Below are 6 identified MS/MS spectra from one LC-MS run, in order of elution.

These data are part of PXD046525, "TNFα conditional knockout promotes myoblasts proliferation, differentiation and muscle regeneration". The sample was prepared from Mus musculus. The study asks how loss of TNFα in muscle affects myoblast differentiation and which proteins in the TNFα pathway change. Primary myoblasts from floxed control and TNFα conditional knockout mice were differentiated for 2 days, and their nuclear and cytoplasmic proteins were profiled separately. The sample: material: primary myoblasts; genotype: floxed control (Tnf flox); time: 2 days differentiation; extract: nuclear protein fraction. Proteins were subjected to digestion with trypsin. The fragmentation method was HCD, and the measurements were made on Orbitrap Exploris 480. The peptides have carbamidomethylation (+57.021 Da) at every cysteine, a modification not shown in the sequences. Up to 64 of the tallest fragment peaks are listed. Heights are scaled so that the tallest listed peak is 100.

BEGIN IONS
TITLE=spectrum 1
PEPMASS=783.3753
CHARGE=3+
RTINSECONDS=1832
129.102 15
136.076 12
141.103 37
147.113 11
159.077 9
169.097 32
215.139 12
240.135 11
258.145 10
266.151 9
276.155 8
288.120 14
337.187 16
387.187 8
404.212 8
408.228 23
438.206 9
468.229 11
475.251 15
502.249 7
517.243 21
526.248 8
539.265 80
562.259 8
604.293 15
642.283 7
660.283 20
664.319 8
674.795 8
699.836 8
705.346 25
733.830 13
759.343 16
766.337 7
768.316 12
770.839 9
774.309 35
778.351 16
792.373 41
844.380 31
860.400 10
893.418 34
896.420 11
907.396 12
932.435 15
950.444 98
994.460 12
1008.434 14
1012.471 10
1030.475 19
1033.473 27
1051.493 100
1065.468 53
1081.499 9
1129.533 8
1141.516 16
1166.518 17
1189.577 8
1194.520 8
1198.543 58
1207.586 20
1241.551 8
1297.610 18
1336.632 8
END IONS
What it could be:
1. APPAAMPSTSTEGVTGTSTEAQEK | very likely
Mass error: +8.1 ppm; Cleavages seen: 18 of 23; Order taken from the database: A1-P2, P7-T11
Explained peaks:
  129.102 y(1)-18
  141.103 a(2)
  147.113 y(1)
  159.077 int. TG
  169.097 b(2)
  240.135 int. PAA
  258.145 y(2)-18
  266.151 b(3)
  276.155 y(2)
  288.120 int. TEG
  337.187 b(4)
  387.187 y(3)-17
  404.212 y(3)
  408.228 b(5)
  438.206 y(8)-18(2+)
  468.229 int. PPAAM
  475.251 y(4)
  517.243 y(10)-18(2+)
  526.248 y(10)(2+)
  539.265 b(6)
  604.293 y(5)
  705.346 y(6)
  792.373 y(7)
  893.418 y(8)
  896.420 y(18)-18(2+)
  932.435 y(9)-18
  950.444 y(9)
  994.460 b(11)-18
  1012.471 b(11)
  1033.473 y(10)-18
  1051.493 y(10)
  1081.499 y(22)-18(2+)
  1141.516 b(12)
  1189.577 y(12)-18
  1198.543 b(13)
  1207.586 y(12)
  1297.610 b(14)
  1336.632 y(13)

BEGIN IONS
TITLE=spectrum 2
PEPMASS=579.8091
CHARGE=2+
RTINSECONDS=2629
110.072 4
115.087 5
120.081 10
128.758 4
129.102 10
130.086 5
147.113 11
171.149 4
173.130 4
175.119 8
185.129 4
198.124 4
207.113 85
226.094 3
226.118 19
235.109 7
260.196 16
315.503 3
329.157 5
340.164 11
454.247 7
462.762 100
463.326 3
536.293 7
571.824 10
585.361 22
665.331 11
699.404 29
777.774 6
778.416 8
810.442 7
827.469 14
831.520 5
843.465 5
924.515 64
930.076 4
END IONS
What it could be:
1. SFPQNPVELK | very likely
Mass error: -3.8 ppm; Cleavages seen: 7 of 9; Order taken from the database: P6-E8
Explained peaks:
  120.081 Imm-F
  129.102 y(1)-18
  130.086 y(1)-17
  147.113 y(1)
  198.124 int. PQ-28
  207.113 a(2)
  226.118 int. PQ
  235.109 b(2)
  260.196 y(2)
  340.164 int. PQN
  454.247 y(8)-17(2+)
  462.762 y(8)(2+)
  536.293 y(9)(2+)
  585.361 y(5)
  699.404 y(6)
  810.442 y(7)-17
  827.469 y(7)
  924.515 y(8)

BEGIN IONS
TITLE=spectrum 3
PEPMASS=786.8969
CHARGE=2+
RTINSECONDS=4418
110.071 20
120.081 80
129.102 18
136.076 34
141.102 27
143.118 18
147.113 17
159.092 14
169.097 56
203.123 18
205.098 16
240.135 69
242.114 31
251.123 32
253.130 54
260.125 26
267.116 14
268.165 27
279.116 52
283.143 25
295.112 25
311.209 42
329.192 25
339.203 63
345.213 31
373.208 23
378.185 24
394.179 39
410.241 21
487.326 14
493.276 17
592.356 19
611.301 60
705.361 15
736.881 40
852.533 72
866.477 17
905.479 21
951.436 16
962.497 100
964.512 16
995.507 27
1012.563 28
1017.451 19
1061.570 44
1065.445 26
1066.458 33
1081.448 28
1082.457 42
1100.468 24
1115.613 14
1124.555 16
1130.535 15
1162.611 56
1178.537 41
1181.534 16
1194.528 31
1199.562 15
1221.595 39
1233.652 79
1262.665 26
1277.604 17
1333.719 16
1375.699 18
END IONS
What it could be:
1. YFSYCPVITIPGR | very likely
Mass error: -0.9 ppm; Cleavages seen: 5 of 12; Order taken from the database: S3-Y4, P6-I10, P11-R13
Explained peaks:
  120.081 Imm-F
  136.076 Imm-Y
  283.143 a(2)
  329.192 y(3)
  705.361 y(12)(2+)
  852.533 y(8)
  1012.563 y(9)
  1262.665 y(11)

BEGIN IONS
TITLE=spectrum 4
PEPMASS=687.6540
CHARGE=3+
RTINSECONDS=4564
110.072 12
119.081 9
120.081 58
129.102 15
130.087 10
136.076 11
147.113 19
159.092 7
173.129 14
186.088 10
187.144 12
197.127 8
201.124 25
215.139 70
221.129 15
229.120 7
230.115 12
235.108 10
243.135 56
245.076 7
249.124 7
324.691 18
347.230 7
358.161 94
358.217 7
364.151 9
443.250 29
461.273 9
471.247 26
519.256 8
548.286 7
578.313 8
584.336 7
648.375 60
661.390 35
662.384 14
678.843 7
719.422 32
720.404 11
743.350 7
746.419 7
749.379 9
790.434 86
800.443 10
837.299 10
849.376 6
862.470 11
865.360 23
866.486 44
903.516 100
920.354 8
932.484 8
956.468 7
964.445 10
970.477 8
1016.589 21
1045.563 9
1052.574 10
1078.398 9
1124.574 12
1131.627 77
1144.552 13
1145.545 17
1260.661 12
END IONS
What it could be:
1. FDSNEEDTASVFAPSFGLK | very likely
Mass error: +1.3 ppm; Cleavages seen: 6 of 18; Order taken from the database: F1-D7, T8-A9, S10-V11, P14-L18
Explained peaks:
  120.081 Imm-F
  129.102 y(1)-18
  130.087 y(1)-17
  147.113 y(1)
  235.108 a(2)
  324.691 y(6)(2+)
  648.375 y(6)
  719.422 y(7)
  837.299 b(7)
  866.486 y(8)
  1052.574 y(10)
  1078.398 b(10)-18

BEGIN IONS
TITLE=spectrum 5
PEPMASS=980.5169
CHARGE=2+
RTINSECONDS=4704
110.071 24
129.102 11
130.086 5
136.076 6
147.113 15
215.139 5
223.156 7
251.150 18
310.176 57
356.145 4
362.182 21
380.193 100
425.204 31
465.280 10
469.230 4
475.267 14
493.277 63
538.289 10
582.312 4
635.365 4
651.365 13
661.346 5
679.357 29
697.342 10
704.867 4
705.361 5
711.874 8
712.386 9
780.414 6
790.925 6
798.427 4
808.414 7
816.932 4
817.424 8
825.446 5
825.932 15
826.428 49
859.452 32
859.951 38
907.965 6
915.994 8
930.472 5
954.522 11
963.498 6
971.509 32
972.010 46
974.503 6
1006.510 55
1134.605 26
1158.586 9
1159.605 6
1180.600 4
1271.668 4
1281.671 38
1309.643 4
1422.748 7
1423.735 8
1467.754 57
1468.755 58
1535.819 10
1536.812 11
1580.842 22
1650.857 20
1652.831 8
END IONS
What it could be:
1. EIHLWFKPEELIDYK | near certain
Mass error: +2.6 ppm; Cleavages seen: 12 of 14; Order taken from the database: P8-E9, E10-L11
Explained peaks:
  110.071 Imm-H
  129.102 y(1)-18
  130.086 y(1)-17
  136.076 Imm-Y
  147.113 y(1)
  215.139 a(2)
  223.156 int. IH-28
  251.150 int. IH
  310.176 y(2)
  356.145 int. PEE
  362.182 b(3)-18
  380.193 b(3)
  425.204 y(3)
  465.280 a(4)
  469.230 int. PEEL
  475.267 b(4)-18
  493.277 b(4)
  538.289 y(4)
  582.312 int. PEELI
  651.365 a(5)
  661.346 b(5)-18
  679.357 b(5)
  697.342 int. PEELID
  711.874 b(11)(2+)
  780.414 y(6)
  790.925 y(12)(2+)
  798.427 a(6)
  808.414 b(6)-18
  816.932 b(13)-18(2+)
  817.424 b(13)-17(2+)
  825.932 b(13)(2+)
  826.428 b(6)
  859.452 y(13)(2+)
  859.951 y(13)(2+) 13C
  915.994 y(14)(2+)
  954.522 b(7)
  971.509 prec-18(2+)
  972.010 prec-17(2+)
  1006.510 y(8)
  1134.605 y(9)
  1281.671 y(10)
  1422.748 b(11)
  1467.754 y(11)
  1468.755 y(11) 13C
  1535.819 b(12)
  1536.812 b(12) 13C
  1580.842 y(12)
  1650.857 b(13)

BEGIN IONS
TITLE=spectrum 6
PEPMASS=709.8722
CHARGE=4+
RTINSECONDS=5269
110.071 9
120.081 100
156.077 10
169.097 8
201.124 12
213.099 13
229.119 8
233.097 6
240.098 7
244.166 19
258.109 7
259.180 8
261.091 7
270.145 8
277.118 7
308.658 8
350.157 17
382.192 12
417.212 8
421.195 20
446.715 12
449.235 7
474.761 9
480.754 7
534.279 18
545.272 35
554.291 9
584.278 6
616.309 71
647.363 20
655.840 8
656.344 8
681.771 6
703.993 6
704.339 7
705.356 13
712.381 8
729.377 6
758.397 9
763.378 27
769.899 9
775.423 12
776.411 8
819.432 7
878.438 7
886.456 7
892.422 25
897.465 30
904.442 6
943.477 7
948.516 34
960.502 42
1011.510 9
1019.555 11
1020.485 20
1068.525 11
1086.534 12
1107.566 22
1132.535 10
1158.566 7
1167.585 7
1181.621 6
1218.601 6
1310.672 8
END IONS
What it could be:
1. AAGTTVVEVEEIVDIGSFAPEDIHIPK | very likely
Mass error: +1.9 ppm; Cleavages seen: 9 of 26; Order taken from the database: A1-E8, V9-E11, G16-F18, P20-I25, P26-K27
Explained peaks:
  110.071 Imm-H
  120.081 Imm-F
  244.166 y(2)
  474.761 y(8)(2+)
  655.840 y(12)(2+)
  656.344 y(12)(2+) 13C
  705.356 int. PEDIHI
  712.381 y(13)(2+)
  729.377 b(8)
  769.899 y(14)(2+)
  819.432 y(15)(2+)
  948.516 y(8)
  1019.555 y(9)
  1068.525 b(11)-18
  1086.534 b(11)
  1310.672 y(12)